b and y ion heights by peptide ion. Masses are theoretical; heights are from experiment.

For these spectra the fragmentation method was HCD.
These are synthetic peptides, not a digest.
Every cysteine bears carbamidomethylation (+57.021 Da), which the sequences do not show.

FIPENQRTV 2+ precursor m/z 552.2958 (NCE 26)
118.086=0.01 = y1
219.134=0.01 = y2
261.160=0.06 = b2
358.213=0.01 = b3
375.235=0.01 = y3
422.220=1.00 = y7(2+)
478.762=0.01 = y8(2+)
503.294=0.01 = y4
617.337=0.05 = y5
729.357=0.01 = b6
746.379=0.03 = y6
843.432=0.40 = y7

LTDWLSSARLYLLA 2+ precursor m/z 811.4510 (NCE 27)
203.139=0.47 = y2
215.139=0.20 = b2
316.223=0.06 = y3
330.166=0.26 = b3
515.769=0.14 = b9(2+)
516.245=0.26 = b4
572.311=0.16 = b10(2+)
629.329=0.11 = b5
653.843=0.21 = b11(2+)
710.385=0.19 = b12(2+)
748.472=0.12 = y6
766.927=0.16 = b13(2+)
819.509=0.10 = y7
906.541=0.20 = y8
993.573=1.00 = y9
1030.532=0.11 = b9
1106.657=0.54 = y10
1143.616=0.18 = b10
1292.736=0.12 = y11
1306.679=0.42 = b11
1407.763=0.18 = y12
1419.763=0.31 = b12

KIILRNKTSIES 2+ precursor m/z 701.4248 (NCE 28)
235.092=0.04 = y2
242.186=0.05 = b2
348.177=0.03 = y3
355.270=0.04 = b3
484.324=0.02 = b8(2+)
527.840=0.10 = b9(2+)
536.256=0.03 = y5
580.835=0.10 = y10(2+)
584.382=0.57 = b10(2+)
624.456=0.03 = b5
637.377=0.06 = y11(2+)
648.904=1.00 = b11(2+)
738.498=0.02 = b6
778.394=0.02 = y7
866.593=0.10 = b7
934.495=0.03 = y8
967.641=0.05 = b8
1047.579=0.05 = y9
1054.673=0.03 = b9
1160.663=0.14 = y10
1167.757=0.03 = b10
1273.747=0.03 = y11

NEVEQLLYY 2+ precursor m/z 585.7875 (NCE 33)
182.081=1.00 = y1
244.093=0.19 = b2
343.161=0.18 = b3
345.145=0.48 = y2
472.204=0.05 = b4
600.262=0.23 = b5
713.346=0.36 = b6
826.430=0.06 = b7
989.494=0.06 = b8

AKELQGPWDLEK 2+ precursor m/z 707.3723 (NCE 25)
147.113=0.20 = y1
200.139=0.52 = b2
276.155=0.15 = y2
329.182=0.31 = b3
389.239=0.27 = y3
442.266=0.24 = b4
486.743=0.01 = y8(2+)
504.266=0.12 = y4
513.256=0.03 = b9(2+)
569.798=0.01 = b10(2+)
570.325=0.31 = b5
607.806=0.02 = y10(2+)
627.346=0.10 = b6
634.320=0.02 = b11(2+)
671.854=0.22 = y11(2+)
690.346=0.07 = y5
787.398=0.21 = y6
844.420=1.00 = y7
910.478=0.04 = b8
972.479=0.30 = y8
1025.505=0.21 = b9
1085.563=0.41 = y9
1138.589=0.11 = b10
1214.605=0.63 = y10
1267.632=0.17 = b11

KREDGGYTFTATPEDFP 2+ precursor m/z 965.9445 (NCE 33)
116.071=1.00 = y1
263.139=0.36 = y2
529.273=0.58 = b4
604.261=0.52 = y5
664.318=0.34 = b12(2+)
777.365=0.30 = b14(2+)
834.879=0.40 = b15(2+)
1054.495=0.41 = b9
1226.580=0.38 = b11
1327.628=0.73 = b12

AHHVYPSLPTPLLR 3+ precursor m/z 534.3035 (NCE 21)
175.119=0.01 = y1
209.103=0.02 = b2
249.674=0.06 = y4(2+)
304.651=0.01 = b5(2+)
346.162=0.02 = b3
348.724=0.84 = y6(2+)
353.177=0.03 = b6(2+)
396.693=0.08 = b7(2+)
405.266=0.05 = y7(2+)
445.231=0.08 = b4
453.235=0.42 = b8(2+)
497.308=0.10 = y9(2+)
498.340=0.30 = y4
501.761=0.04 = b9(2+)
552.285=0.03 = b10(2+)
578.840=0.01 = y10(2+)
599.388=0.07 = y5
608.294=0.18 = b5
696.440=1.00 = y6
696.904=0.02 = y12(2+)
792.379=0.16 = b7
809.524=0.03 = y7
896.556=0.03 = y8
905.463=0.39 = b8
993.609=0.01 = y9

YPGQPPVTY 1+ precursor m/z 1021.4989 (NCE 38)
182.081=0.04 = y1
261.123=0.12 = b2
318.145=0.11 = b3
382.197=0.02 = y3
446.203=0.10 = b4
479.250=0.26 = y4
543.256=0.01 = b5
576.303=1.00 = y5
640.309=0.01 = b6
739.377=0.01 = b7
858.436=0.01 = y8

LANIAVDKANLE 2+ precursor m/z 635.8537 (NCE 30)
148.060=0.12 = y1
185.128=0.25 = b2
261.145=0.13 = y2
299.171=1.00 = b3
375.187=0.01 = y3
412.255=0.14 = b4
446.225=0.01 = y4
448.764=0.01 = b9(2+)
483.293=0.09 = b5
486.772=0.01 = y9(2+)
505.785=0.02 = b10(2+)
562.327=0.01 = b11(2+)
574.320=0.08 = y5
689.346=0.22 = y6
697.388=0.01 = b7
788.415=0.32 = y7
825.483=0.03 = b8
859.452=0.66 = y8
896.520=0.04 = b9
972.536=0.08 = y9
1010.563=0.10 = b10
1086.579=0.06 = y10
1123.647=0.02 = b11
1157.616=0.02 = y11

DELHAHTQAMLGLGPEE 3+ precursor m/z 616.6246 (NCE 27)
148.060=0.67 = y1
245.077=0.11 = b2
277.103=0.03 = y2
358.161=0.11 = b3
374.156=0.26 = y3
431.177=0.16 = y4
502.233=0.34 = b9(2+)
567.753=0.34 = b10(2+)
624.296=0.25 = b11(2+)
652.806=1.00 = b12(2+)
709.348=0.16 = b13(2+)
737.859=0.60 = b14(2+)
786.385=0.05 = b15(2+)
802.398=0.07 = y15(2+)
1003.459=0.05 = b9

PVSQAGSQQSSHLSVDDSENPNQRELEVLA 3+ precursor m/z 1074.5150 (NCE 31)
197.128=1.00 = b2
203.139=0.29 = y2
284.160=0.44 = b3
412.219=0.28 = b4
483.256=0.22 = b5
597.779=0.28 = b12(2+)
627.310=0.05 = b7
654.321=0.10 = b13(2+)
697.837=0.14 = b14(2+)
755.368=0.06 = b8
804.884=0.07 = b16(2+)
829.478=0.10 = y7
862.398=0.14 = b17(2+)
883.427=0.05 = b9
957.536=0.05 = y8
970.435=0.16 = b19(2+)
970.459=0.16 = b10
1027.457=0.13 = b20(2+)
1057.491=0.08 = b11
1071.579=0.05 = y9
1083.027=0.03 = y19(2+)
1133.004=0.04 = b22(2+)
1168.632=0.61 = y10
1194.550=0.09 = b12
1282.675=0.21 = y11
1298.118=0.05 = y23(2+)
1307.634=0.09 = b13
1339.605=0.05 = b25(2+)
1370.144=0.14 = y25(2+)
1394.666=0.07 = b14
1396.148=0.03 = b26(2+)
1405.663=0.10 = y26(2+)
1460.669=0.25 = b27(2+)
1469.692=0.07 = y27(2+)
1498.750=0.19 = y13
1510.203=0.10 = b28(2+)
1513.208=0.13 = y28(2+)
1613.777=0.17 = y14
1728.803=0.14 = y15
1827.872=0.08 = y16
1914.904=0.14 = y17